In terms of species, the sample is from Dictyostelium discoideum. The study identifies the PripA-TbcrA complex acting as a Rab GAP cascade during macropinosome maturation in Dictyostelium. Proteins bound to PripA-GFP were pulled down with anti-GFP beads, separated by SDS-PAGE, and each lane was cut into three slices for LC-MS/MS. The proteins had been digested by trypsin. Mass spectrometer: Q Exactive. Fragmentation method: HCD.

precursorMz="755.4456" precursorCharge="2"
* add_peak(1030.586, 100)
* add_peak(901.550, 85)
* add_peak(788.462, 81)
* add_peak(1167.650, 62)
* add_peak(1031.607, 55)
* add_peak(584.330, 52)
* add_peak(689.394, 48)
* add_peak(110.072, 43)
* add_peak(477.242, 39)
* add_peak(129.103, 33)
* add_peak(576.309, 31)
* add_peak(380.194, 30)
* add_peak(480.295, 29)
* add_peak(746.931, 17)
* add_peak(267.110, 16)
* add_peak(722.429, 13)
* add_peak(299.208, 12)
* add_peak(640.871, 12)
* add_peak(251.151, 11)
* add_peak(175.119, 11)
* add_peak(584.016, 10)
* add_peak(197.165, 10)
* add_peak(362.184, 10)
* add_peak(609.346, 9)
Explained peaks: 175.119 = y1, 477.242 = y5, 576.309 = y6, 689.394 = y7, 788.462 = y8, 901.550 = y9, 1030.586 = y10, 1167.650 = y11, 584.330 = y11^2+, 640.871 = y12^2+, 480.295 = b4, 722.429 = b6, 746.931 = precursor-NH3^2+, 251.151 = int(IH), 267.110 = int(HE), 362.184 = int(IHE-H2O), 380.194 = int(IHE), 110.072 = imm H
Shortlist:
* KTIHEIVLVGGSTR, almost certain
Mods: none; Chemical formula: C66H116N20O20; Precursor error: +6.1 ppm; Explained intensity: 84%; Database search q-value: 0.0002; Protein match: Heat shock cognate 70 kDa protein 2 (hspE-1, Q557E0); Organism: Dictyostelium discoideum